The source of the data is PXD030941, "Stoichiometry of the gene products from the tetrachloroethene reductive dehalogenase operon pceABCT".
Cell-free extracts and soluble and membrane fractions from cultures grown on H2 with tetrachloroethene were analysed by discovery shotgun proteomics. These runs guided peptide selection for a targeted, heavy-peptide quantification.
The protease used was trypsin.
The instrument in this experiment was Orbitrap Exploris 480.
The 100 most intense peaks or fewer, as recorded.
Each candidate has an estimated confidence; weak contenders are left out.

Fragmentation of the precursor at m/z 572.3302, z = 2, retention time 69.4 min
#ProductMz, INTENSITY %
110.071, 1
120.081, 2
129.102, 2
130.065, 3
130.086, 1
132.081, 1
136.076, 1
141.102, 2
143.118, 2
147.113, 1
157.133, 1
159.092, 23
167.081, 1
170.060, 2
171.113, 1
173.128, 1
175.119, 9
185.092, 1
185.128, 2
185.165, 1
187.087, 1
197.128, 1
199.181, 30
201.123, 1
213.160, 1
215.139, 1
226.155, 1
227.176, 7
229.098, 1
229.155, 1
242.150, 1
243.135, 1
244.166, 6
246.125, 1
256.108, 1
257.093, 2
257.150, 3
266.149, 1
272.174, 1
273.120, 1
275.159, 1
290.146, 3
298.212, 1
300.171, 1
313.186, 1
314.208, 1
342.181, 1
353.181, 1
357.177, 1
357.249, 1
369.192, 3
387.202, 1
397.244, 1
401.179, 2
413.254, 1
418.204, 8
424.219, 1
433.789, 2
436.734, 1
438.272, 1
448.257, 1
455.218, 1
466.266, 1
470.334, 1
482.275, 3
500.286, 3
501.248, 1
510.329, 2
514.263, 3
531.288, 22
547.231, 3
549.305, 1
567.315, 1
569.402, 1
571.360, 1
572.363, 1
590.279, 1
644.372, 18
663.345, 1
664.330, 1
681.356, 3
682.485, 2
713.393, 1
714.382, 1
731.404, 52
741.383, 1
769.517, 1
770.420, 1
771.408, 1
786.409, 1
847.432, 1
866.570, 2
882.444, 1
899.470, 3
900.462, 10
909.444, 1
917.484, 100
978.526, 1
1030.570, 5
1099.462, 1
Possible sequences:
1. LIWSILQDR	firm, 99%
Mods: none
Calculated monoisotopic mass: 1142.6448 Da
Precursor error: +0.9 ppm
Matched intensity: 78%
Backbone bonds with an ion: 8 of 8
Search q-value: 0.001
Order taken from the database: none
Ions assigned: 917.484 y7, 731.404 y6, 199.181 a2, 159.092 Imm-W, 531.288 y4, 644.372 y5, 900.462 y7-NH3, 175.119 y1, 418.204 y3, 227.176 b2, 1030.570 y8, 899.470 y7-H2O, 290.146 y2, 500.286 b4, 369.192 internal-IWS-H2O, 482.275 b4-H2O, 514.263 y4-NH3, 401.179 y3-NH3, 201.123 internal-SI, 266.149 y4++, 413.254 b3, 387.202 internal-IWS, 713.393 y6-H2O, 714.382 y6-NH3, 173.128 internal-SI-CO, 242.150 internal-LQ, 272.174 internal-IW-CO, 357.177 internal-LQD, 314.208 internal-SIL, 273.120 y2-NH3, 300.171 internal-IW